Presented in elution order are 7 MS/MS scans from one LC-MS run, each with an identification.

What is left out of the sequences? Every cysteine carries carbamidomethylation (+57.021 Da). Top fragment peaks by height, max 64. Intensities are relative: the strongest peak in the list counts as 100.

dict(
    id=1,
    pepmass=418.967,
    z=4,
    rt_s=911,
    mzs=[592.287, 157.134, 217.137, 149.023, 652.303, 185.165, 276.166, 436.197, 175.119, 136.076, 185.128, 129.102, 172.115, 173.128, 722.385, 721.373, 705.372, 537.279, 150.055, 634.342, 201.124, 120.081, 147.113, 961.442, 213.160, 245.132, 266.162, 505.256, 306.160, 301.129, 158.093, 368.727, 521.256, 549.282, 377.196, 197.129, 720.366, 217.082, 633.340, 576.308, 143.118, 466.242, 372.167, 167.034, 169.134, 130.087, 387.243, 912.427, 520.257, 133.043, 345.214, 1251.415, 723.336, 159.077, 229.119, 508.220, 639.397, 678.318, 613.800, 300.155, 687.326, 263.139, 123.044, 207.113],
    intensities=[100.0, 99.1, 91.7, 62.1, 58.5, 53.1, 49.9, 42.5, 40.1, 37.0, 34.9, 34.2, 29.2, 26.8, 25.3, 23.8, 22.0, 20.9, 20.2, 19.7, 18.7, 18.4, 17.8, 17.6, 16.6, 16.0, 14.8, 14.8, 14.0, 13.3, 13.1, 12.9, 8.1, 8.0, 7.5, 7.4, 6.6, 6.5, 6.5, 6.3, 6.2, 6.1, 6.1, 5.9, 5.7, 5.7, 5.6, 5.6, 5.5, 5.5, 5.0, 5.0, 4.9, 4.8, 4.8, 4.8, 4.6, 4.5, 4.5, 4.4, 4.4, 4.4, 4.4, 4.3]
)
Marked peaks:
- immonium C(cam), 133.043
- immonium Y, 136.076
- y1-NH3, 158.093
- y1, 175.119
- a2, 185.165
- b2, 213.160
- y2, 276.166
- internal GEL, 300.155
- internal AYH, 372.167
- y3, 436.197
- y4, 549.282
- y10++, 613.800
- y5, 678.318
- y8, 961.442
Plausible peptides: {"VLAYHKPEGELCTR": "confident, 99%"}
Modified residues: only the fixed ones; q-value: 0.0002; Source protein: Pseudouridine synthase (rluB, B6EJI1); Organism: Aliivibrio salmonicida

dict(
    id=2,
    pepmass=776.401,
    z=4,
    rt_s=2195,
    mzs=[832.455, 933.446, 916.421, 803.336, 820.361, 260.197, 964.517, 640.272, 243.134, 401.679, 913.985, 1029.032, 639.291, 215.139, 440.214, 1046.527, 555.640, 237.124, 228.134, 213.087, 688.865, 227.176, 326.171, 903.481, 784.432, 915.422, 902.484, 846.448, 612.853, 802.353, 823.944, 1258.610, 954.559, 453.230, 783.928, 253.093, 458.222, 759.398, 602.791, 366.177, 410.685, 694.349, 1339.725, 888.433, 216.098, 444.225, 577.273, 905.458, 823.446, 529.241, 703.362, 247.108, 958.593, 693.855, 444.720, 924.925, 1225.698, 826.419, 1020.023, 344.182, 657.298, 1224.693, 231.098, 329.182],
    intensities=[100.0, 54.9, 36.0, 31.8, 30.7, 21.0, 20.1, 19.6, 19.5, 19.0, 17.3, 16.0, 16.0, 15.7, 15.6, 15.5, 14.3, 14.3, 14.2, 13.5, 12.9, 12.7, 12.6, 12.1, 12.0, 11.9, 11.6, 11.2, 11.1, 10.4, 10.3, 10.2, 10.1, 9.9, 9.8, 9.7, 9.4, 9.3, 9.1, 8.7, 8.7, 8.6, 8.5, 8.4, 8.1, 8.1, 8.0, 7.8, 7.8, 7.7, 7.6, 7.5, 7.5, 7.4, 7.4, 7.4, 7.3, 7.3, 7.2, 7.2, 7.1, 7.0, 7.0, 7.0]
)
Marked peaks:
- internal ET-H2O, 213.087
- internal TI, 215.139
- internal NT, 216.098
- internal II, 227.176
- internal NI, 228.134
- internal ET, 231.098
- internal IE, 243.134
- internal HD, 253.093
- y2, 260.197
- internal IET-H2O, 326.171
- internal INT, 329.182
- internal IET, 344.182
- internal LHD, 366.177
- b6-H2O++, 401.679
- b6++, 410.685
- internal PNID, 440.214
- b7-H2O++, 458.222
- internal YLHD, 529.241
- internal PNIDH, 577.273
- y10++, 612.853
- b5-H2O, 639.291
- b5-NH3, 640.272
- b5, 657.298
- y13++, 783.928
- y13++ isotope, 784.432
- b6-H2O, 802.353
- b6-NH3, 803.336
- b6, 820.361
- y14-H2O++, 823.446
- y14-NH3++, 823.944
- y14++, 832.455
- a7, 905.458
- y15++, 913.985
- b7-NH3, 916.421
- b7, 933.446
- y8, 958.593
- y16++, 964.517
- y17-H2O++, 1020.023
- y17++, 1029.032
- b8, 1046.527
- y10, 1224.693
- y10 isotope, 1225.698
- b10-H2O, 1258.610
- y11, 1339.725
Plausible peptides: {"QYLHDYIIETYPNIDHEEKINTIIK": "confident, 99%"}
Modified residues: none; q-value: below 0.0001; Source protein: Alkanal monooxygenase (luxB, B6ESM4); Organism: Aliivibrio salmonicida

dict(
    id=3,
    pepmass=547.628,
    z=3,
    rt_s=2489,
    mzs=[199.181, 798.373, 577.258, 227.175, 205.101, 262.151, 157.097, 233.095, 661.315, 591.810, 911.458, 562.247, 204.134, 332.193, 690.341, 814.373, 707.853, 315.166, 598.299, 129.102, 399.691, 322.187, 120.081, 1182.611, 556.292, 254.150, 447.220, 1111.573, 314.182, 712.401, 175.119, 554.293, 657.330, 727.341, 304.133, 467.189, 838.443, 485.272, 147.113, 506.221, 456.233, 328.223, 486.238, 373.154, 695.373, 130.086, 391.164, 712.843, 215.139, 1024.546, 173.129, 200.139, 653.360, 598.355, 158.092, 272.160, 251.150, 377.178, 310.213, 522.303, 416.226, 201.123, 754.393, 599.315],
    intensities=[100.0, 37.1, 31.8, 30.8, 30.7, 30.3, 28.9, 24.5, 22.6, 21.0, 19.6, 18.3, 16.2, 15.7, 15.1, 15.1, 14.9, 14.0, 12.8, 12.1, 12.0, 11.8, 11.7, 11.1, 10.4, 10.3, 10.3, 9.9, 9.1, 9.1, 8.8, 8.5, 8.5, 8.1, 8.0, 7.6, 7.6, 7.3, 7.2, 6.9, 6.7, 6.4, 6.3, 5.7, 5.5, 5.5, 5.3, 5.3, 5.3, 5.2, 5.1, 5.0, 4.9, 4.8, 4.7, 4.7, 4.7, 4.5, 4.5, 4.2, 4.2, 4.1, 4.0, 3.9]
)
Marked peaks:
- y1-H2O, 129.102
- y1-NH3, 130.086
- y1, 147.113
- internal SL-CO, 173.129
- a2, 199.181
- internal SL, 201.123
- y2, 204.134
- internal TM-CO, 205.101
- internal LT, 215.139
- b2, 227.175
- internal TM, 233.095
- internal LH, 251.150
- internal ASL-H2O, 254.150
- internal ASL, 272.160
- internal TMA, 304.133
- b3-H2O, 310.213
- y3-H2O, 314.182
- y3-NH3, 315.166
- b3, 328.223
- y3, 332.193
- internal TMAS, 391.164
- y7++, 399.691
- y4, 447.220
- y8++, 456.233
- internal HVDD, 467.189
- y10++, 556.292
- y5, 562.247
- y11++, 591.810
- y12++, 657.330
- y6, 661.315
- y13++, 707.853
- b7-H2O, 712.401
- y7, 798.373
- y8, 911.458
- y9, 1024.546
- y10, 1111.573
- y11, 1182.611
Plausible peptides: {"LLTMASLLHVDDQGK": "confident, 99%"}
Modified residues: none; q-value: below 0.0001; Source protein: Bisucaberin biosynthesis protein C (bibC, B6EP94); Organism: Aliivibrio salmonicida
Likely also present: TPINQVANIIAEDSR (3+, m/z 547.63): y1 175.119, y2 262.151, y3 377.178, y4 506.221, b5 554.293, y5 577.258, b6 653.360, y6 690.341, b8 838.443

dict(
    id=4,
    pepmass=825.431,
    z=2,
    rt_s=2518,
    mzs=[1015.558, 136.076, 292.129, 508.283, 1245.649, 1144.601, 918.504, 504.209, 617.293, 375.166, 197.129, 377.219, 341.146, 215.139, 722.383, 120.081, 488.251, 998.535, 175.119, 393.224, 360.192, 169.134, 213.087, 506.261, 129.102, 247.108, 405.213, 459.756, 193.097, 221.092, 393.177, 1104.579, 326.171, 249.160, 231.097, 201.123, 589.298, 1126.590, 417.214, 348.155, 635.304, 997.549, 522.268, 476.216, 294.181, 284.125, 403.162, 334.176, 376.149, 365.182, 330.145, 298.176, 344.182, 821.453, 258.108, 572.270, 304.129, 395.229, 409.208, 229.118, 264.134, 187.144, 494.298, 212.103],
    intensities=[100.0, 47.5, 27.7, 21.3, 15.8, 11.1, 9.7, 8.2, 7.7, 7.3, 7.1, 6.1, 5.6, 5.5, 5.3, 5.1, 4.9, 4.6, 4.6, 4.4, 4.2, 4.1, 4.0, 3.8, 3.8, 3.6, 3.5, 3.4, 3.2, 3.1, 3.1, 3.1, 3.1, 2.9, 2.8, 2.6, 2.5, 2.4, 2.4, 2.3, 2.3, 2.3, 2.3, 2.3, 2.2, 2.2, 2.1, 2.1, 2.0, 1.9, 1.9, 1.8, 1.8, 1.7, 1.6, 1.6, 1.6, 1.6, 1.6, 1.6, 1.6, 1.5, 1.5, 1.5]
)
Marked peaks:
- immonium F, 120.081
- immonium Y, 136.076
- internal PV-CO, 169.134
- y1, 175.119
- internal LT-CO, 187.144
- internal GY-CO, 193.097
- internal PV, 197.129
- internal VT, 201.123
- internal TE-H2O, 213.087
- internal LT, 215.139
- internal GY, 221.092
- internal VE, 229.118
- internal TE, 231.097
- a3, 264.134
- b3, 292.129
- internal PPV, 294.181
- internal PVT, 298.176
- internal LTE-H2O, 326.171
- internal EAF-H2O, 330.145
- internal GYL, 334.176
- internal LTE, 344.182
- internal EAF, 348.155
- a4, 377.219
- y3, 393.224
- internal PPVT, 395.229
- b4, 405.213
- y8++, 459.756
- b5-H2O, 488.251
- internal PPVTV, 494.298
- b5, 506.261
- y9++, 508.283
- y4, 522.268
- b6-H2O, 617.293
- b6, 635.304
- y6, 722.383
- y7, 821.453
- y8, 918.504
- y9-H2O, 997.549
- y9-NH3, 998.535
- y9, 1015.558
- y10-H2O, 1126.590
- y10, 1144.601
- y11, 1245.649
Plausible peptides: {"AGYLTEPPVTVEAFR": "confident, 99%"}
Modified residues: none; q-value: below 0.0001; Source protein: Uncharacterized protein (VSAL_p840_32, B6ET03); Organism: Aliivibrio salmonicida

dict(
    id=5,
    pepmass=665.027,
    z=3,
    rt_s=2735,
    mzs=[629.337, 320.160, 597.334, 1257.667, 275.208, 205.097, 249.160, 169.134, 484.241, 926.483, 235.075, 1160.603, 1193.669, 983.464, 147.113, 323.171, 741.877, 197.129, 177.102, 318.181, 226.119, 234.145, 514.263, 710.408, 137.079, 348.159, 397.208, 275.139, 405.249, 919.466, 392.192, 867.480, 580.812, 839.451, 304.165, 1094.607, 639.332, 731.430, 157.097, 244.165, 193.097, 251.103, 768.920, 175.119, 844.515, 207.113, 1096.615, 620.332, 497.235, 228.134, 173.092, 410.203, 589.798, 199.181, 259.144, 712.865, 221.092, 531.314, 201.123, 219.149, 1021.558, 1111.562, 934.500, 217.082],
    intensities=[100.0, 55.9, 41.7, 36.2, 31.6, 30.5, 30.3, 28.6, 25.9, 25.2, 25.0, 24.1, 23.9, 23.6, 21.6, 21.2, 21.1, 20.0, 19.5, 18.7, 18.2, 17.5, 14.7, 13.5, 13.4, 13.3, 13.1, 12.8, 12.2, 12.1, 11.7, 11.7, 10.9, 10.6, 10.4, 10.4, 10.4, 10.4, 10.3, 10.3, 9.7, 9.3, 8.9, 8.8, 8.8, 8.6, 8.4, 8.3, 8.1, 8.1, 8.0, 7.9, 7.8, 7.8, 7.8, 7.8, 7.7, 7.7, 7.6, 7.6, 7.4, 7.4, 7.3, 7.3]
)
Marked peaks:
- y1, 147.113
- b2, 157.097
- y2, 275.208
- internal GFV, 304.165
- internal IGF, 318.181
- b3, 320.160
- internal PPQ, 323.171
- y9++, 580.812
- y10-CH4SO++, 597.334
- y10-H2O++, 620.332
- y10++, 629.337
- y9-CH4SO, 1096.615
- y9, 1160.603
- y10-CH4SO, 1193.669
- y10, 1257.667
Plausible peptides: {"VGYIGFVPPQIM[+15.9949]VWDKK": "fairly confident, 90%"}
Modified residues: oxidation on M12; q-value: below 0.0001; Source protein: 2',3'-cyclic-nucleotide 2'-phosphodiesterase/3'-nucleotidase (cpdB, B6ELP1); Organism: Aliivibrio salmonicida
Likely also present: ATLNNPPQSFSELLSYSK (3+, m/z 666.01): b2 173.092, y2 234.145, y3 397.208, y4 484.241, b5 514.263, y6 710.408, y7 839.451, y8 926.483

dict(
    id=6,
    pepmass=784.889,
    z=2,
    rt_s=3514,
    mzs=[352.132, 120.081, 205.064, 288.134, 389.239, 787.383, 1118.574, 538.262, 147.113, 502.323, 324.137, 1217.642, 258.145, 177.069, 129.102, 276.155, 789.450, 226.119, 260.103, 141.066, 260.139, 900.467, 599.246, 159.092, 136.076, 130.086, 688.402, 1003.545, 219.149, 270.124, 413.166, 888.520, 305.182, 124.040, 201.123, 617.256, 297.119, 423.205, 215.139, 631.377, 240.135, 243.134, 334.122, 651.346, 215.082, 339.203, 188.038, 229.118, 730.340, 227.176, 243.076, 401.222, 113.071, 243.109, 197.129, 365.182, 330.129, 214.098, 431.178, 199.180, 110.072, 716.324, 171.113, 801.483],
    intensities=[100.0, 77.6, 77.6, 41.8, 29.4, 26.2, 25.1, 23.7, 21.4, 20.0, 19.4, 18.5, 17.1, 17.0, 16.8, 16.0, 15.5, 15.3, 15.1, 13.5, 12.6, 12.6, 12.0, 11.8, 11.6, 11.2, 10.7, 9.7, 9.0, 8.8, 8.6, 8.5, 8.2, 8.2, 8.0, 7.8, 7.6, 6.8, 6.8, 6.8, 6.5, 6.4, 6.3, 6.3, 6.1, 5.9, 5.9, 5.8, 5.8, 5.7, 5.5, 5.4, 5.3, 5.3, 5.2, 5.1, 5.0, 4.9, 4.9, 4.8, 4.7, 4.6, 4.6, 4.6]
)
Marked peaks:
- immonium F, 120.081
- y1-H2O, 129.102
- y1-NH3, 130.086
- b2-CH4SO, 141.066
- y1, 147.113
- immonium W, 159.092
- a2, 177.069
- internal IL-CO, 199.180
- internal VT, 201.123
- b2, 205.064
- internal LE-CO, 215.139
- internal IL, 227.176
- internal LE, 243.134
- y2-H2O, 258.145
- y2, 276.155
- b3-CH4SO, 288.134
- a3, 324.137
- internal VDD, 330.129
- b3-H2O, 334.122
- b3, 352.132
- y3, 389.239
- internal DDVT, 431.178
- y4, 502.323
- b6-CH4SO, 617.256
- y5, 688.402
- b7-CH4SO, 716.324
- y6, 789.450
- y7, 888.520
- y8, 1003.545
- y9, 1118.574
- y10, 1217.642
Plausible peptides: {"M[+15.9949]GFVDDVTWILEK": "confident, 99%"}
Modified residues: oxidation on M1; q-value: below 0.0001; Source protein: ATP-dependent RNA helicase DeaD (deaD, B6ER63); Organism: Aliivibrio salmonicida

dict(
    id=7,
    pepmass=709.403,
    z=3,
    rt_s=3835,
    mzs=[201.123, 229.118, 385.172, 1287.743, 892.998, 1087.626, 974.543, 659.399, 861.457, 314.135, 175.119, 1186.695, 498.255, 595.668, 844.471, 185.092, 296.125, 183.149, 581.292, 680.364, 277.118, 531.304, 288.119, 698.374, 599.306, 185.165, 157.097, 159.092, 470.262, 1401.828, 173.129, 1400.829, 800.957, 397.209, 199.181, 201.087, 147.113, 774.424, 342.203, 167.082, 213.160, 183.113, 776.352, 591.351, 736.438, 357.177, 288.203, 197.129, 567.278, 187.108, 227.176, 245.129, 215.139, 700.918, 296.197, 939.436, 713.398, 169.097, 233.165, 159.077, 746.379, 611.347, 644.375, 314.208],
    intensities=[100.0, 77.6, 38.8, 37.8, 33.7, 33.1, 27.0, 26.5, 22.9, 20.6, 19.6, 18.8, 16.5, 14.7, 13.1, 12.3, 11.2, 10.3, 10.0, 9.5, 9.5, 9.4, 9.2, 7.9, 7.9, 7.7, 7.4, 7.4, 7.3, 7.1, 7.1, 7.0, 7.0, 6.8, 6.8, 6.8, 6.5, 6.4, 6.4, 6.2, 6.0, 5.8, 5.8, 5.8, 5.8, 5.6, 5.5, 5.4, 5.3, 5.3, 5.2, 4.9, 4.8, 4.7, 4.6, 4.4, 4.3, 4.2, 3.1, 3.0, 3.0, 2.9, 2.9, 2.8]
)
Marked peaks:
- internal PS-CO, 157.097
- immonium W, 159.092
- internal PS-H2O, 167.082
- y1, 175.119
- internal PS, 185.092
- internal VI-CO, 185.165
- internal IT-H2O, 197.129
- internal LI-CO, 199.181
- internal EA, 201.087
- a2, 201.123
- internal VI, 213.160
- internal IT, 215.139
- internal LI, 227.176
- b2, 229.118
- internal SEA, 288.119
- y2, 288.203
- internal PSE-H2O, 296.125
- internal PSE, 314.135
- a3, 314.208
- b3, 342.203
- internal PSEA, 385.172
- internal PSEAI, 498.255
- y4, 531.304
- y16+++, 595.668
- internal PSEAIT, 599.306
- y11++, 644.375
- y5, 659.399
- y12++, 700.918
- y13++, 736.438
- y6, 774.424
- y14++, 800.957
- y15++, 844.471
- y7, 861.457
- y16++, 892.998
- y8, 974.543
- y9, 1087.626
- y10, 1186.695
- y11, 1287.743
- y12, 1400.829
- y12 isotope, 1401.828
Plausible peptides: {"DLIPSEAITVILSDKGWIR": "confident, 99%"}
Modified residues: none; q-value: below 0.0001; Source protein: DNA topoisomerase 4 subunit A (parC, B6ELZ0); Organism: Aliivibrio salmonicida

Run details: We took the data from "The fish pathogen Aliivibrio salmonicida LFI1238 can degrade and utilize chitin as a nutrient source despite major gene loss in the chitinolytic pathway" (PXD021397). The material is from Aliivibrio salmonicida LFI1238. Sample conditions: strain: LFI1238; medium: minimal medium with 1% beta-chitin as sole carbon source; time: mid-exponential phase. Enzyme used for proteolysis: trypsin. Data were collected with HCD fragmentation on Q Exactive.